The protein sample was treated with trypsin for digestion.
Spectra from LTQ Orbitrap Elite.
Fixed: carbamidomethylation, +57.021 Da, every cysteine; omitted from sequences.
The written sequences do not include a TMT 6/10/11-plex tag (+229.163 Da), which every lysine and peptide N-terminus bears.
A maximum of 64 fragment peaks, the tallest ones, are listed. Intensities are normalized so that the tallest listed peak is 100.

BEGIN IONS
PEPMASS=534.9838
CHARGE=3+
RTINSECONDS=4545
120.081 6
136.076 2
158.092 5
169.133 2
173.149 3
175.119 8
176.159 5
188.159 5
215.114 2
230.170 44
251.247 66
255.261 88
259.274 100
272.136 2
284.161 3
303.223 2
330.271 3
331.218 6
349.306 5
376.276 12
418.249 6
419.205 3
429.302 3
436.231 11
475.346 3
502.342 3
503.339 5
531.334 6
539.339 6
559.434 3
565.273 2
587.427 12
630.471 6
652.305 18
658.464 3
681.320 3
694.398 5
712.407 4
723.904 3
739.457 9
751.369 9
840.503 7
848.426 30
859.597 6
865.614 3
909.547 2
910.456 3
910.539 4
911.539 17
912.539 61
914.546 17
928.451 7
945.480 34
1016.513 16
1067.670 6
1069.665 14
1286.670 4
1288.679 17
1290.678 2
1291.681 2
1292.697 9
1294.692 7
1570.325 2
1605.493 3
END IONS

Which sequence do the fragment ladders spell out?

From precursor m/z 534.9838 and charge 3+, the neutral mass comes to 1601.930 Da.

y ions: C-terminus first, starting mass water plus a proton (19.018):
y1 175.119: +156.101 = R
y? 436.231: +261.112 = a gap consistent with F + N
y? 565.273: +129.042 = E
y? 652.305: +87.032 = S
y? 751.369: +99.064 = V
y? 848.426: +97.057 = P
y? 945.480: +97.054 = P
y? 1016.513: +71.033 = A
Delta (MH+ - last y): 586.42 = K(+229.16) with the terminal +229.16

Series: b; read from: N-terminus; start: a proton (1.007):
b1 587.427: +586.420 = K(+229.16) with the terminal +229.16
b2 658.464: +71.037 = A

Result: KAPPVSE<261.112>R, incomplete where a mass is shown.

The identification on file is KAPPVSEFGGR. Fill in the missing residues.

FGG accounts for the 261.112 gap (calc. 261.111).
The whole peptide comes to 1601.930 Da, against 1601.930 measured.

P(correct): 0.99
Peak assignments: 120.081 is imm. F, 158.092 is y1-NH3, 175.119 is y1, 215.114 is y2-NH3, 230.170 is cleaved tag, 272.136 is y3-NH3, 284.161 is internal-PVS, 419.205 is y4-NH3, 436.231 is y4, 559.434 is a1, 565.273 is y5, 587.427 is b1, 630.471 is a2, 652.305 is y6, 658.464 is b2, 751.369 is y7, 848.426 is y8, 928.451 is y9-NH3, 945.480 is y9, 1016.513 is y10